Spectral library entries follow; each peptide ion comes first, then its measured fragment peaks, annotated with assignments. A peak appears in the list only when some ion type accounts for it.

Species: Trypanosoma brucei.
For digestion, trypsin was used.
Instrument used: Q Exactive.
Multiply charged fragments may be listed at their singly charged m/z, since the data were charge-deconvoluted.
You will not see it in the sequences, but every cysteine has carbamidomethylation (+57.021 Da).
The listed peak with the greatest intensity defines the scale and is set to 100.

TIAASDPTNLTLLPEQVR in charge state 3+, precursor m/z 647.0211
(101.072 5) "Imm-Q"
(102.056 5) "Imm-E"
(175.119 20) "y_1"
(187.144 55) "a_2"
(197.129 3) "b_2-H2O"
(215.139 26) "b_2"
(286.176 7) "b_3"
(339.203 3) "b_4-H2O"
(454.229 5) "int. PEQV"
(531.294 4) "y_4"
(628.343 100) "y_5"
(741.427 30) "y_6"
(853.411 6) "b_9-H2O"
(871.417 7) "b_9"
(966.485 4) "b_10-H2O"
P(correct): 99%

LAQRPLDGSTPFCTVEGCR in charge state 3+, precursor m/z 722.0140
(101.071 24) "Imm-Q"
(120.081 66) "Imm-F"
(133.043 14) "Imm-C(cam)"
(157.133 12) "a_2"
(175.119 76) "y_1"
(185.130 16) "b_2"
(392.170 41) "y_3"
(460.753 10) "b_9-H2O 2+"
(469.283 21) "b_4"
(521.215 45) "y_4"
(563.239 20) "y_9 2+"
(620.279 39) "y_5"
(794.446 19) "b_7"
(822.408 35) "b_15 2+"
(881.361 100) "y_7"
(926.428 11) "y_16 2+"
(1011.554 24) "a_10"
(1028.423 45) "y_8"
(1039.561 75) "b_10"
(1125.473 53) "y_9"
P(correct): 99%

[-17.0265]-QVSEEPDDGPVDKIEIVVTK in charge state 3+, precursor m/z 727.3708
(101.072 2) "Imm-Q"
(102.055 8) "Imm-E"
(129.103 8) "y_1-H2O"
(130.086 4) "y_1-NH3"
(147.113 7) "y_1"
(183.113 5) "a_2"
(189.087 6) "int. SE-CO"
(199.072 14) "int. SE-H2O"
(211.108 3) "b_2"
(217.082 24) "int. SE"
(241.082 4) "int. EE-H2O"
(248.161 11) "y_2"
(259.092 5) "int. EE"
(280.130 3) "b_3-H2O"
(298.140 10) "b_3"
(328.113 10) "int. PDD"
(346.125 13) "int. SEE"
(347.229 6) "y_3"
(409.172 8) "b_4-H2O"
(427.183 5) "b_4"
(446.295 3) "y_4"
(877.468 6) "y_16 2+"
(1240.751 4) "y_11"
(1297.774 19) "y_12"
(1412.801 12) "y_13"
(1527.818 6) "y_14"
(1606.873 5) "y_15-H2O"
(1624.881 100) "y_15"
(1735.910 16) "y_16-H2O"
P(correct): 99%

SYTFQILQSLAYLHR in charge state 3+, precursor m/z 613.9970
(101.072 25) "Imm-Q"
(120.081 31) "Imm-F"
(136.076 39) "Imm-Y"
(175.119 28) "y_1"
(223.108 100) "a_2"
(251.103 22) "b_2"
(311.172 6) "int. LQS-H2O"
(312.181 12) "y_2"
(329.182 29) "int. LQS"
(334.140 8) "b_3-H2O"
(352.151 6) "b_3"
(377.183 16) "int. TFQ"
(425.262 13) "y_3"
(442.269 7) "int. ILQS"
(490.266 6) "int. TFQI"
(588.329 27) "y_4"
(659.365 44) "y_5"
(722.349 8) "b_6-H2O"
(772.448 10) "y_6"
(859.478 50) "y_7"
(970.512 14) "y_8-NH3"
(987.538 39) "y_8"
(1100.624 32) "y_9"
(1213.703 12) "y_10"
(1323.761 10) "y_11-H2O"
P(correct): 99%

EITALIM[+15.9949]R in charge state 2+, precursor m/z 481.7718
(102.056 16) "a_1"
(158.092 6) "y_1-NH3"
(175.119 39) "y_1"
(215.139 100) "a_2"
(225.123 12) "b_2-H2O"
(243.134 13) "b_2"
(258.158 8) "y_2-CH4SO"
(322.154 14) "y_2"
(326.171 30) "b_3-H2O"
(371.240 30) "y_3-CH4SO"
(397.209 12) "b_4-H2O"
(435.239 46) "y_3"
(484.325 49) "y_4-CH4SO"
(548.322 58) "y_4"
(555.362 38) "y_5-CH4SO"
(619.359 35) "y_5"
(656.411 95) "y_6-CH4SO"
(720.408 50) "y_6"
P(correct): 99%